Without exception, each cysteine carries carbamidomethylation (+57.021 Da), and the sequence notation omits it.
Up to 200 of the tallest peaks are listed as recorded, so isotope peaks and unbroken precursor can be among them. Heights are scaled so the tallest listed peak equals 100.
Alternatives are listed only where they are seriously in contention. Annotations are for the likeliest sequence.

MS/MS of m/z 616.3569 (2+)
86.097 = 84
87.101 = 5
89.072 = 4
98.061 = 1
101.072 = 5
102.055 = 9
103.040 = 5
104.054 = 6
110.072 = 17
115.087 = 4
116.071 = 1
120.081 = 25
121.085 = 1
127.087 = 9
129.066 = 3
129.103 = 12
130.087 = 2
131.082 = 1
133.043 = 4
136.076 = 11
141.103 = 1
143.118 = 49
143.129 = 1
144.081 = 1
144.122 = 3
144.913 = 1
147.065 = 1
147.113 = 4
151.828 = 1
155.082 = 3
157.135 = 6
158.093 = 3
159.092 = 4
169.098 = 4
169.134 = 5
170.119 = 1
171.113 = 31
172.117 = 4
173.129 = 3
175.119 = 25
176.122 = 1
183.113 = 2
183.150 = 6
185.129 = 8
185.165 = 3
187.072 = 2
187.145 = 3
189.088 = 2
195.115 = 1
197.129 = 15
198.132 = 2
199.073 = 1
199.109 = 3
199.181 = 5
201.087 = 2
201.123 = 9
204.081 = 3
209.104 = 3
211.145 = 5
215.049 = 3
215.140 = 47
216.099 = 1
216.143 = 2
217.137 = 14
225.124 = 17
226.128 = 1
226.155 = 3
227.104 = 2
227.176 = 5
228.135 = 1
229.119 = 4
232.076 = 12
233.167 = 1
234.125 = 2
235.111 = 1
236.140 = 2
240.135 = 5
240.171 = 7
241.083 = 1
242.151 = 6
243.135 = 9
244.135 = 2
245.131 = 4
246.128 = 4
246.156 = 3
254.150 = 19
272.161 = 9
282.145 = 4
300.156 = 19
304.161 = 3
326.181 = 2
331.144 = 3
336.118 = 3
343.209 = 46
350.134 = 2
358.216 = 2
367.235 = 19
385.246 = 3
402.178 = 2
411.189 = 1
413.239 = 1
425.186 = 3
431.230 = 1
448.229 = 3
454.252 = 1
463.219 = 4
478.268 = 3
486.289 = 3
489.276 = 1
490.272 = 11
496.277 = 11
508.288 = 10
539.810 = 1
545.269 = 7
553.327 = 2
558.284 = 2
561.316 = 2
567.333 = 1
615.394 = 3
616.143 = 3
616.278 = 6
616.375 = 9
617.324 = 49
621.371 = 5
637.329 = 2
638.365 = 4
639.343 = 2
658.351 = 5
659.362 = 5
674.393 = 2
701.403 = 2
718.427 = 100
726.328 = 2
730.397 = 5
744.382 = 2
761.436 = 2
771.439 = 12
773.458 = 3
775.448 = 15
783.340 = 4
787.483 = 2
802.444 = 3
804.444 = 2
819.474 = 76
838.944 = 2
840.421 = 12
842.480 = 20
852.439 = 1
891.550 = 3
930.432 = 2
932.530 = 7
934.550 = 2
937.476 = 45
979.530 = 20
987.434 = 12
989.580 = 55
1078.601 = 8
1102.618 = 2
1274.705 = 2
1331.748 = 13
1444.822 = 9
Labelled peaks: 86.097 [imm L/I] | 87.101 [imm L/I 13C] | 102.055 [a1] | 136.076 [imm Y] | 143.118 [internal LG-CO] | 144.122 [internal LG-CO 13C] | 158.093 [y1-NH3] | 171.113 [internal LG] | 172.117 [internal LG 13C] | 175.119 [y1] | 176.122 [y1 13C] | 183.150 [internal PL-CO] | 199.109 [internal TP] | 211.145 [internal PL] | 215.140 [a2] | 216.143 [a2 13C] | 225.124 [b2-H2O] | 226.128 [b2-H2O 13C] | 243.135 [b2] | 272.161 [a3] | 282.145 [b3-H2O] | 300.156 [b3] | 385.246 [a4] | 413.239 [b4] | 431.230 [internal PLGY] | 486.289 [y9-H2O 2+] | 496.277 [b5-H2O] | 508.288 [y4] | 621.371 [y5] | 701.403 [y6-NH3] | 718.427 [y6] | 802.444 [y7-NH3] | 819.474 [y7] | 989.580 [y9]
Possible peptides:
- ELGLTPLGYLR [tentative, 50%]
- ELGITPLGYLR [tentative, 50%]
Precursor neutral mass: 1230.699 Da

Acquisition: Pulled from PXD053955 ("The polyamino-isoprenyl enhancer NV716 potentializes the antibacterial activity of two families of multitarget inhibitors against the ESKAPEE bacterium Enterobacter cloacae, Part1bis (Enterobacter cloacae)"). The material is from Enterobacter cloacae. Sample details: strain: ATCC 23355; material: cell lysate; extract: streptavidin enrichment of click-labelled proteins. Proteins were proteolysed with trypsin. The spectra were recorded on Q Exactive Plus. The software merged each recognised isotope cluster into one peak at charge 1.